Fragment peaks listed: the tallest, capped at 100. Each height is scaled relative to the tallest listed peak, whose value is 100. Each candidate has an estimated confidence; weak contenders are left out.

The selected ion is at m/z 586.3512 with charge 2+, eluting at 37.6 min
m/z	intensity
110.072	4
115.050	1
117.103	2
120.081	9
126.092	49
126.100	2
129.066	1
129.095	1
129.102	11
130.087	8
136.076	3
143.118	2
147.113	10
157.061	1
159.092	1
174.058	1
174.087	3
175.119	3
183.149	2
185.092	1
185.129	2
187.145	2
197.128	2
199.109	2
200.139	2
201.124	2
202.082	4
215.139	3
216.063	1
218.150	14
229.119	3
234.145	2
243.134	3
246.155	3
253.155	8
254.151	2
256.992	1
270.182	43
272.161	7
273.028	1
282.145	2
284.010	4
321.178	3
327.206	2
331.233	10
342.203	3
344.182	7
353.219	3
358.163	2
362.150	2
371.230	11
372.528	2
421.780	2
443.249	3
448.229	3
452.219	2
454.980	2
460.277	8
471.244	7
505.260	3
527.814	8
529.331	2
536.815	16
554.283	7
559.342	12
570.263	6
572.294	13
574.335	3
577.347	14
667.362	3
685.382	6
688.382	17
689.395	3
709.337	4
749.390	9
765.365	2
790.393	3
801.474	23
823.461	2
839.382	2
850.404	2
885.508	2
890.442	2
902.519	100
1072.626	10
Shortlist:
  VK[+42.0106]TLEVEIAK (moderate)
  [+42.0106]-VKTLEVEIAK (very low)
Localization is not certain.
Species: Homo sapiens
Annotation under the best match:
ion	m/z
y8	902.52
imm. K(ac)-NH3	126.09
b2	270.18
y7	801.47
y6	688.38
y9++	536.82
p-H2O++	577.35
y2	218.15
y5	559.34
y1-H2O	129.10
b3	371.23
y9	1072.63
y3	331.23
y1	147.11
y9-H2O++	527.81
b2-NH3	253.16
y1-NH3	130.09
y4	460.28
internal K[+42.0106]T	272.16
internal TLE	344.18
internal LEVE	471.24
internal EV	229.12
internal LEV	342.20
internal TL	215.14
y4-NH3	443.25
b3-H2O	353.22
internal LE	243.13
imm. K(ac)	143.12
b7-H2O	823.46
internal TL-H2O	197.13
internal EVE	358.16
y2-NH3	201.12
internal K[+42.0106]T-H2O	254.15
y2-H2O	200.14
internal TL-CO	187.15
internal IA	185.13

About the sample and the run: Material from Homo sapiens was analysed. The digest was prepared with trypsin. Fragmentation type: HCD.